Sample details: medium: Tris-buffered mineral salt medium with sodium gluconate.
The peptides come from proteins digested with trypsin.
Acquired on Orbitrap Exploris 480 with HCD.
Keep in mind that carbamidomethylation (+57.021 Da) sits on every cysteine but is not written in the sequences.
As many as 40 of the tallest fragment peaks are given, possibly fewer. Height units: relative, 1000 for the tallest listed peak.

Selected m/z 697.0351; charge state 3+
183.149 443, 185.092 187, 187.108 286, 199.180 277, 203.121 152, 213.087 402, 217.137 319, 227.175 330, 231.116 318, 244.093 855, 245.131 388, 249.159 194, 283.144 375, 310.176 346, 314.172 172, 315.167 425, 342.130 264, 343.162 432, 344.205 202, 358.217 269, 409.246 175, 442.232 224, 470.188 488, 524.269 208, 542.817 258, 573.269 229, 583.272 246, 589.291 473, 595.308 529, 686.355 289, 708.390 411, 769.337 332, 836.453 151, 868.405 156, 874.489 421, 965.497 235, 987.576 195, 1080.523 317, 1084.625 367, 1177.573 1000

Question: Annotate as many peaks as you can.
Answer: 310.176 -> y2 +YK, 409.246 -> y3 +V, 524.269 -> y4 +D, 595.308 -> y5 +A, 708.390 -> y6 +I, 836.453 -> y7 +Q, 965.497 -> y8 +E, 1080.523 -> y9 +D, 1177.573 -> y10 +P, 589.291 -> y10++, 244.093 -> b3 +GAD, 343.162 -> b4 +V, 442.232 -> b5 +V, 573.269 -> b6 +M, 686.355 -> b7 +I, 315.167 -> a4, 185.092 -> PD-CO internal, 199.180 -> IL-CO internal, 203.121 -> VM-CO internal, 213.087 -> PD internal, 217.137 -> MI-CO internal, 227.175 -> IL internal, 231.116 -> VM internal, 245.131 -> MI internal, 314.172 -> DVV internal, 342.130 -> PDE internal, 358.217 -> MIL internal, 470.188 -> PDEQ internal, 583.272 -> PDEQI internal

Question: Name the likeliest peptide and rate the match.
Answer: GADVVMILLPDEQIADVYK [high]

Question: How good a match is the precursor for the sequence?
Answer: m/z (calc) = 697.0344; error = +1.0 ppm.

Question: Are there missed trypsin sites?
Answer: No site was missed.

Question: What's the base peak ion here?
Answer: mz=1177.573; ion=y10; description=the last 10 residues (PDEQIADVYK), charge 1+